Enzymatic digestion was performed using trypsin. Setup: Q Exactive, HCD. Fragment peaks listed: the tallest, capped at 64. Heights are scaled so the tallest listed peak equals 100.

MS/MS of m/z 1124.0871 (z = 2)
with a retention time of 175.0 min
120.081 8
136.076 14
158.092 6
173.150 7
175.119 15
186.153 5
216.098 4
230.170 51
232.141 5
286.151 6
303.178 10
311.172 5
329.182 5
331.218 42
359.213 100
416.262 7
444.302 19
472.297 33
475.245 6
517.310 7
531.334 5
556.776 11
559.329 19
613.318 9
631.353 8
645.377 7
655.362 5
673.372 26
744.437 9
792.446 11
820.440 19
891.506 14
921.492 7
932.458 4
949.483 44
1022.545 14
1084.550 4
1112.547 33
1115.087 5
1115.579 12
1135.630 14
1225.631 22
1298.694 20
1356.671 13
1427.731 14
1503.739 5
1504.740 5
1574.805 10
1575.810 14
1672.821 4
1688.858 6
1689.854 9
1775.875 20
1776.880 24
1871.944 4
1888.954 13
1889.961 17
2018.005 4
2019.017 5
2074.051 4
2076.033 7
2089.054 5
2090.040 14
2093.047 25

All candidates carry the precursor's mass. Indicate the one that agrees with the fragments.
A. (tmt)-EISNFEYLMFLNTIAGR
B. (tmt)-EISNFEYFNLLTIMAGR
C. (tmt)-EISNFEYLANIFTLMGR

A, (tmt)-EISNFEYLMFLNTIAGR. Counting the matched b and y ions gives 26 for A, 17 for B and 18 for C.

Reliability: 99%
Fragment matches: 120.081 imm F, 136.076 imm Y, 158.092 y1-NH3, 175.119 y1, 216.098 int NT, 230.170 cleaved tag, 232.141 y2, 286.151 y3-NH3, 303.178 y3, 311.172 int LNT-H2O, 329.182 int LNT, 331.218 a1, 359.213 b1, 416.262 y4, 444.302 a2, 472.297 b2, 517.310 y5, 531.334 a3, 559.329 b3, 631.353 y6, 645.377 a4, 655.362 b4-H2O, 673.372 b4, 744.437 y7, 792.446 a5, 820.440 b5, 891.506 y8, 921.492 a6, 932.458 b6-NH3, 949.483 b6, 1022.545 y9, 1084.550 a7, 1112.547 b7, 1115.087 parent-H2O++, 1115.579 parent-NH3++, 1135.630 y10, 1225.631 b8, 1298.694 y11, 1356.671 b9, 1427.731 y12, 1503.739 b10, 1504.740 b10 isotope, 1574.805 y13, 1575.810 y13 isotope, 1688.858 y14, 1689.854 y14 isotope, 1775.875 y15, 1776.880 y15 isotope, 1871.944 y16-NH3, 1888.954 y16, 1889.961 y16 isotope